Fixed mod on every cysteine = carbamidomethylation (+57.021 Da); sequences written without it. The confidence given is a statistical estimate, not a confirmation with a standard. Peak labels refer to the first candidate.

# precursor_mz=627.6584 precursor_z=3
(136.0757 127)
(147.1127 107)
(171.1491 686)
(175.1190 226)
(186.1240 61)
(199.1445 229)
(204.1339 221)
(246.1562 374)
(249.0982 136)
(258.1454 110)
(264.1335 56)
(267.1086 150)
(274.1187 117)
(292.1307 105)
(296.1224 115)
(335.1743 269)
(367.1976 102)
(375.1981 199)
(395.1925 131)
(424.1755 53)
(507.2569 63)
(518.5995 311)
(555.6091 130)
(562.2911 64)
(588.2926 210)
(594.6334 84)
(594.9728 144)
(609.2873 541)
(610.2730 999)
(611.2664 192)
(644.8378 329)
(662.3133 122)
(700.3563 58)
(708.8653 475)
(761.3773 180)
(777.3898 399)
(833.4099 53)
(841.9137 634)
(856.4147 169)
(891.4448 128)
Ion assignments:
y1 175.1190
y2 246.1562
y3 375.1981
y8 856.4147
y10^2 588.2926
y11^2 644.8378
y12^2 708.8653
y13^2 777.3898
y13^3 518.5995
y14^2 841.9137
y15^2 891.4448
y15^3 594.6334
b2 199.1445
y12-NH3^2 700.3563
y14-NH3^2 833.4099
a2 171.1491
int(EH-H2O) 249.0982
int(EH) 267.1086
int(PATP) 367.1976
int(PATPDE) 611.2664
imm(Y) 136.0757
y15^3 13C 594.9728
Sequences that fit: {"VVEHQLYRPATPDEAR": "99%"}
PTMs: none
Formula: C82H129N25O26
Theoretical neutral mass: 1879.9541 Da
Precursor mass error: -0.4 ppm
Matched intensity: 61%
Bonds covered: 10 of 15
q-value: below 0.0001
Source protein: M38 (Beta-aspartyl dipeptidase) family protein (MXAN_2373, Q1D9T0)
Residues: 182-197
Organism: Myxococcus xanthus
Residues the ladder does not order: Y7-R8, P9-D13

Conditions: Origin (species): Myxococcus xanthus DK 1622. Digestion protease: trypsin. Spectra were acquired on Q Exactive.